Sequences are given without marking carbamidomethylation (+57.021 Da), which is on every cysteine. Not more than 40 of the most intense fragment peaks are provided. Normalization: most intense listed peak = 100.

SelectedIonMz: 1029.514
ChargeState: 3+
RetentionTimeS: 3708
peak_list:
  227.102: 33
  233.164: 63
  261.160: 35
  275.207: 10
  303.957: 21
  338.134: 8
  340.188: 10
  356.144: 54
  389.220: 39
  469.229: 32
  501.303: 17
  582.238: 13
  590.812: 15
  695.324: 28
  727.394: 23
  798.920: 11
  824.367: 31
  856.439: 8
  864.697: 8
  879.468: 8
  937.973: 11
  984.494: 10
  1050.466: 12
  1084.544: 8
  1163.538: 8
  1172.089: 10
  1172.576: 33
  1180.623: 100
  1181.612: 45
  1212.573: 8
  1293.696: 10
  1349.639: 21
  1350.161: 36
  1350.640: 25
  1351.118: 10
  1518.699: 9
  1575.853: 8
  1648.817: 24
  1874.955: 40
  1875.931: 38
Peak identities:
  275.21 y2 +KK
  501.30 y4 +PE
  727.39 y6 +PE
  856.44 y7 +E
  984.49 y8 +Q
  1180.62 y10 +PV
  590.81 y10²⁺
  1293.70 y11 +I
  1648.82 y14 +PEE
  1874.96 y16 +PE
  937.97 y16²⁺
  1172.09 y20²⁺
  1349.64 y23²⁺ +PEE
  261.16 b2 +FI
  389.22 b3 +Q
  1212.57 b10
  824.37 b7-NH3
  1518.70 b13-NH3
  233.16 a2
  227.10 internal PE
  338.13 internal PEE-H2O
  340.19 internal PEL
  356.14 internal PEE
  469.23 internal EPEL
  582.24 internal PEEPE
  695.32 internal PEEPEL
Rank 1: FIQPEEPELEPEPEEIPVQEPEPEKK (90%)
Modified residues: none
Formula: C139H212N30O49
Explained intensity: 71%
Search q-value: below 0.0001
Protein: Titin (Ttn, A2ASS6)
Location: 12636-12661
Order not fixed by the main ion series: F1-I2, P4-E6, P7-E10, P11-E12, P13-E15, P17-V18, P21-E22, P23-E24

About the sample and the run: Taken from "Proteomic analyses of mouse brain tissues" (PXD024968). Sample species: Mus musculus. Cleaved with trypsin. Fragmentation was carried out by HCD, with Q Exactive HF as the instrument.